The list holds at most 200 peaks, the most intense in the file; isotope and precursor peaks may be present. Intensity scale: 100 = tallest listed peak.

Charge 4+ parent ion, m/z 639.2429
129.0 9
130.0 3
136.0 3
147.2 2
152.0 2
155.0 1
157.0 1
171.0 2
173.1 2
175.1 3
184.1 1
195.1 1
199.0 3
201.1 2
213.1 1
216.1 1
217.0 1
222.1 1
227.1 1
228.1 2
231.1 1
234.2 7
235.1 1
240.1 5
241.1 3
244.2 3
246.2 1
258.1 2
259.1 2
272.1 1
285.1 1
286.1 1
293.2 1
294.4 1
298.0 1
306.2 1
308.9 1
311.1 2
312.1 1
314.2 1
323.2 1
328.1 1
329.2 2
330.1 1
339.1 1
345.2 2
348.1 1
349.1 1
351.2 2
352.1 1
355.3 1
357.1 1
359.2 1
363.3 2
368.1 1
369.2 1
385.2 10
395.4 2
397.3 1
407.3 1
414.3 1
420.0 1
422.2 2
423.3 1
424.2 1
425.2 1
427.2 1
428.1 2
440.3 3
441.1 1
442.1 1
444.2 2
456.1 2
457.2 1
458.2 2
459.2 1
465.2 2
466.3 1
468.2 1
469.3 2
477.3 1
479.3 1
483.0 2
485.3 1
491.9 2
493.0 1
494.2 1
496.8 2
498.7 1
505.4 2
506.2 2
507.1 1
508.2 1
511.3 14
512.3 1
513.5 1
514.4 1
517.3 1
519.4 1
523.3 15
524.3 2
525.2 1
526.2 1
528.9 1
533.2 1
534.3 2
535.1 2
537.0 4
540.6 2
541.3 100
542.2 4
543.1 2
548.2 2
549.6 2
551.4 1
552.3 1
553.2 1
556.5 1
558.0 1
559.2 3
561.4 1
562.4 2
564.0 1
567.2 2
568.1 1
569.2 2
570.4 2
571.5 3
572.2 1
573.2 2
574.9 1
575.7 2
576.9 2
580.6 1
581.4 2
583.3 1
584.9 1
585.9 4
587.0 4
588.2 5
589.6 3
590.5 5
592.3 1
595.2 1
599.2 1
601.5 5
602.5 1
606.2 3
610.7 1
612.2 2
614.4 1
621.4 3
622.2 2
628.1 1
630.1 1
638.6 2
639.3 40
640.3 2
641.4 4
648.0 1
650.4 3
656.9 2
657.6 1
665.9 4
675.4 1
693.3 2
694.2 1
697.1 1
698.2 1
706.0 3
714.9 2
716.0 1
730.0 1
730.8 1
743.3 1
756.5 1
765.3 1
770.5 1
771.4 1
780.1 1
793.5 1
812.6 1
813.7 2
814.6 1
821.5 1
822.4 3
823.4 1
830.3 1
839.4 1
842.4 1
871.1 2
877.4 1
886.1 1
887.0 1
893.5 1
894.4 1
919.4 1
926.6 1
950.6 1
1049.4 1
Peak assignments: 147.2 [y1], 234.2 [y2], 588.2 [y5], 714.9 [y12²⁺], 822.4 [b15²⁺], 129.0 [y1-H2O], 345.2 [y3-H2O], 665.9 [y12-H3PO4²⁺], 240.1 [b2-H2O], 569.2 [b5-H2O]
Best candidate: EKAEEEGGS[+79.9663]EEEGSDRS[+79.9663]PQESK
Probability correct: 80%
Lower-ranked matches: EKAEEEGGS[+79.9663]EEEGS[+79.9663]DRSPQESK (prob. 15%)
The doubt is over which residue is modified.
Precursor neutral mass: 2552.942 Da

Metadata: Organism(s): Mus musculus. Instrument = Orbitrap Fusion Lumos. Low-resolution MS/MS; allow 0.5 m/z on fragment masses.